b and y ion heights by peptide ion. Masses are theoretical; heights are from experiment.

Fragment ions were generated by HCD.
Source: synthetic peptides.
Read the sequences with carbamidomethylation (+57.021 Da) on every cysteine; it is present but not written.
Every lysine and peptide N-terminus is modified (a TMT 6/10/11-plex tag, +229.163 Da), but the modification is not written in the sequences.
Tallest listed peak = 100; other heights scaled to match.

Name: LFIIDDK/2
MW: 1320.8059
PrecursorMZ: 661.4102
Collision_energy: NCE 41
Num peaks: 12
343.254 98 b1+
376.276 92 y1+
490.323 100 b2+
491.303 62 y2+
603.407 61 b3+
606.330 36 y3+
716.491 20 b4+
719.414 42 y4+
831.518 30 b5+
832.498 39 y5+
946.545 23 b6+
979.566 40 y6+

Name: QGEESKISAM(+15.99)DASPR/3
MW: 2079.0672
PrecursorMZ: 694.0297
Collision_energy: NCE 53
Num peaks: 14
175.119 49 y1+
272.172 59 y2+
358.229 36 b1+
359.204 10 y3+
415.250 16 b2+
430.241 100 y4+
544.293 30 b3+
545.268 8 y5+
559.316 18 b6++
615.858 5 b7++
659.374 4 b8++
673.335 27 b4+
694.893 2 b9++
760.367 14 b5+

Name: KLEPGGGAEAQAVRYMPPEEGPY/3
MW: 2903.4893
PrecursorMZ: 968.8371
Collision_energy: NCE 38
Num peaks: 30
182.081 7 y1+
279.134 100 y2+
294.218 7 b1++
336.155 20 y3+
350.760 5 b2++
415.281 43 b3++
463.807 5 b4++
492.318 4 b5++
520.829 4 b6++
549.340 14 b7++
584.858 12 b8++
587.428 30 b1+
649.379 30 b9++
684.898 12 b10++
691.293 11 y6+
700.512 11 b2+
748.927 23 b11++
784.446 10 b12++
788.346 43 y7+
829.555 40 b3+
833.980 3 b13++
912.031 19 b14++
993.562 15 b15++
1059.083 22 b16++
1220.657 15 b19++
1238.551 2 y10+
1285.178 10 b20++
1313.689 10 b21++
1368.789 3 b10+
1408.657 3 y12+

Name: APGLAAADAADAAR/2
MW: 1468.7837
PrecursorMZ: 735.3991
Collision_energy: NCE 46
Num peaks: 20
175.119 91 y1+
246.156 11 y2+
301.207 58 b1+
317.193 100 y3+
398.260 3 b2+
432.220 6 y4+
455.282 15 b3+
503.257 3 y5+
568.366 21 b4+
574.294 37 y6+
639.403 20 b5+
689.321 3 y7+
710.440 6 b6+
760.358 3 y8+
781.477 1 b7+
831.396 3 y9+
896.504 5 b8+
902.433 4 y10+
1072.538 2 y12+
1169.591 5 y13+

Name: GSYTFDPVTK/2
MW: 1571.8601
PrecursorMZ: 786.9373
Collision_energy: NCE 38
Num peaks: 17
287.192 11 b1+
374.224 17 b2+
376.276 23 y1+
477.323 30 y2+
537.287 16 b3+
576.392 4 y3+
638.335 17 b4+
673.445 100 y4+
785.403 8 b5+
788.472 6 y5+
900.430 75 b6+
935.540 4 y6+
997.483 2 b7+
1036.588 3 y7+
1096.551 3 b8+
1197.599 1 b9+
1199.651 1 y8+

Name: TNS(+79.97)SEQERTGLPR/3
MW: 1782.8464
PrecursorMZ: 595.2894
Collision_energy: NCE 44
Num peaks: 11
175.119 100 y1+
272.172 67 y2+
331.218 29 b1+
350.217 18 y6++
385.256 8 y3+
414.738 5 y7++
442.277 45 y4+
445.261 34 b2+
478.767 25 y8++
543.325 52 y5+
586.805 9 y10++

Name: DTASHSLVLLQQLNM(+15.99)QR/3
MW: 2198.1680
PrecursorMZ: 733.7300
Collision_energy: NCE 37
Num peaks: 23
175.119 5 y1+
303.178 4 y2+
345.197 7 b1+
371.190 38 b5++
414.706 100 b6++
450.213 4 y3+
471.248 51 b7++
517.282 10 b3+
520.782 47 b8++
564.256 8 y4+
577.324 10 b9++
604.314 32 b4+
677.340 7 y5+
697.896 3 b11++
805.398 11 y6+
828.405 8 b6+
933.457 18 y7+
941.489 6 b7+
1040.557 5 b8+
1046.541 14 y8+
1159.625 11 y9+
1258.694 4 y10+
1394.784 7 b11+